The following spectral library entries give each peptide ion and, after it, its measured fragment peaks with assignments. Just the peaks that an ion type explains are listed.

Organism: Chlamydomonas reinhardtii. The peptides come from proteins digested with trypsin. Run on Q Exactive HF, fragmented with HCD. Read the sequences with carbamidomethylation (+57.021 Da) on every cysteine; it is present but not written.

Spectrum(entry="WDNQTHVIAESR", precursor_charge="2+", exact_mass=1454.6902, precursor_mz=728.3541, peak_list=[(110.072, 16, "imm H"), (159.092, 59, "imm W"), (175.119, 23, "y1"), (201.087, 9, "AE internal"), (243.109, 12, "NQ internal"), (245.124, 10, "y2-NH3"), (262.151, 100, "y2"), (284.197, 12, "VIA internal"), (302.113, 16, "b2"), (391.191, 11, "y3"), (416.155, 10, "b3"), (456.745, 9, "y8²⁺"), (462.232, 45, "y4"), (527.187, 11, "b4-NH3"), (575.315, 58, "y5"), (577.801, 26, "y10²⁺"), (635.311, 12, "y11²⁺"), (641.297, 9, "b11²⁺"), (674.382, 61, "y6"), (719.841, 33, "precursor-NH3²⁺"), (765.292, 8, "b6-NH3"), (782.328, 8, "b6"), (811.441, 52, "y7"), (864.355, 14, "b7-NH3"), (881.388, 13, "b7"), (912.490, 45, "y8"), (994.460, 7, "b8"), (1040.550, 8, "y9"), (1041.547, 8, "y9 M+1"), (1154.589, 10, "y10")])
Confidence: confident, 99%

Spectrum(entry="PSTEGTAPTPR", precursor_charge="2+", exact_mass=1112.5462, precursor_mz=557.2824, peak_list=[(112.087, 7, "imm R-NH3"), (157.097, 69, "a2"), (158.091, 10, "y1-NH3"), (167.081, 35, "b2-H2O"), (171.076, 11, "ST-H2O internal"), (175.119, 41, "y1"), (185.092, 64, "b2"), (189.087, 7, "ST internal"), (203.102, 12, "TE-CO internal"), (213.087, 7, "TE-H2O internal"), (231.098, 12, "TE internal"), (255.145, 24, "y2-NH3"), (268.129, 47, "b3-H2O"), (272.172, 20, "y2"), (286.140, 14, "b3"), (415.182, 7, "b4"), (452.264, 8, "y4-H2O"), (453.245, 8, "y4-NH3"), (456.232, 12, "y9-H2O²⁺"), (470.273, 60, "y4"), (541.311, 36, "y5"), (642.357, 28, "y6"), (699.379, 100, "y7"), (810.408, 9, "y8-H2O"), (828.421, 50, "y8"), (929.467, 63, "y9"), (998.491, 12, "y10-H2O"), (1016.502, 87, "y10")])
Confidence: confident, 99%